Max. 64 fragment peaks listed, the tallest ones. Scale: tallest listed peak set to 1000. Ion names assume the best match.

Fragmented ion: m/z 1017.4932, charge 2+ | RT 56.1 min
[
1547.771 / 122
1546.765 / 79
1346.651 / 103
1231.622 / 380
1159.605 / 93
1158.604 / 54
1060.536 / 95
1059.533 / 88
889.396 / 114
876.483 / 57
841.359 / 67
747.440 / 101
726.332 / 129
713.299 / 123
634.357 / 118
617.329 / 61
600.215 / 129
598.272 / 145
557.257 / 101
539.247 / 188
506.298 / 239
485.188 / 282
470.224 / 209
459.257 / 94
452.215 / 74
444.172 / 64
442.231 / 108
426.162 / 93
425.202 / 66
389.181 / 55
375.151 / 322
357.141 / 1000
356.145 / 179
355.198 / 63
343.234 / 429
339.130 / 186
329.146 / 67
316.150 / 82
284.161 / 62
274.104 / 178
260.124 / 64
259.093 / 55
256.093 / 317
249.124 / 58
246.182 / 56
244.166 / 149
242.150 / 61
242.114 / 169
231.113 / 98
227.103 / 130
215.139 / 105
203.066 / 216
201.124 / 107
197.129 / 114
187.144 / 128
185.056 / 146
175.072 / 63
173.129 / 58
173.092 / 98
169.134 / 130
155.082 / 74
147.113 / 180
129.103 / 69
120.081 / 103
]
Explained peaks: {"y1": 147.113, "y2": 246.182, "y3": 343.234, "y4": 506.298, "y5": 634.357, "y6": 747.440, "y7": 876.483, "y10": 1231.622, "y11": 1346.651, "y13": 1546.765, "b2": 203.066, "b3": 274.104, "b4": 375.151, "y1-H2O": 129.103, "y5-NH3": 617.329, "b2-H2O": 185.056, "b3-H2O": 256.093, "b4-H2O": 357.141, "b5-H2O": 470.224, "b6-H2O": 557.257, "a2": 175.072, "int. AT-H2O": 155.082, "int. PV-CO": 169.134, "int. AT": 173.092, "int. IS-CO": 173.129, "int. TI-CO": 187.144, "int. PV": 197.129, "int. IS": 201.124, "int. TI": 215.139, "int. PE": 227.103, "int. SAT-H2O": 242.114, "int. IQ": 242.150, "int. EE": 259.093, "int. SAT": 260.124, "int. SLD": 316.150, "int. PEE": 356.145, "int. QYP": 389.181, "int. PEEE": 485.188, "int. PEEEI": 598.272, "int. PEEEIQ": 726.332, "y13 isotope": 1547.771}
Possible identities:
1) DSATISLDPEEEIQYPVK (prob. 90%)
Elemental formula: C89H140N20O34; Mass error: -6.0 ppm; Matched intensity: 75%; Protein match: Protein-glutamine gamma-glutamyltransferase E (Tgm3, Q08189); Species: Mus musculus; Neutral mass: 2032.972 Da; Order taken from the database: D1-S2, S6-L7, P9-E11

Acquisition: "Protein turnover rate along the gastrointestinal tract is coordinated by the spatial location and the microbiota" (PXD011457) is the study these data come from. Biological source: Mus musculus. Recorded for this sample: treatment: germ-free. The digest was prepared with trypsin. For these spectra the fragmentation method was HCD.